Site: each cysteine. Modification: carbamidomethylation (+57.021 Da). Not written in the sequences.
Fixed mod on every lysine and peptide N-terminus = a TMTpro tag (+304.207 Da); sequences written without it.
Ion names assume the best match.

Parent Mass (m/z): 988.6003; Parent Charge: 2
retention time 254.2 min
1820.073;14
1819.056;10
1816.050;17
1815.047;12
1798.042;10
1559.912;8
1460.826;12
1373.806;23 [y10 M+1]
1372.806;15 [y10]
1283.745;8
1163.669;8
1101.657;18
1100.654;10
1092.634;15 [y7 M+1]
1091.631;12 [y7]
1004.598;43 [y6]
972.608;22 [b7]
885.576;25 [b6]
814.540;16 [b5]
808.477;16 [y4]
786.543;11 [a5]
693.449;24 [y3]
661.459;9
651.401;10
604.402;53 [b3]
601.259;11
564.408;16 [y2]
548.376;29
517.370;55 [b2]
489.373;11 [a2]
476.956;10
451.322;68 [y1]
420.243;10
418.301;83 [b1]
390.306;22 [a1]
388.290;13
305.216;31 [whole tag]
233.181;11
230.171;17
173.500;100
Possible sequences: {"LVSPLASPVDEIK": 0.99}
Share of listed intensity explained: 62%
Cleavages seen: 10 of 12
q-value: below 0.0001
From protein: Protein ELYS (Ahctf1, Q8CJF7)
Protein positions: 2196-2208
Protein's organism: Mus musculus

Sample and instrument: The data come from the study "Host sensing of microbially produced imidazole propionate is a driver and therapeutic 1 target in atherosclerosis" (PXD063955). Sample from Mus musculus. Cells lysed in 2% SDS/TCEP buffer with protease and phosphatase inhibitors, boiled, clarified; protein digested and analysed by LC-MS/MS on an Orbitrap Fusion, likely isobaric-labelled multiplexes with peptide fractions. Proteins were proteolysed with trypsin. Spectra from Orbitrap Fusion, fragmentation method HCD.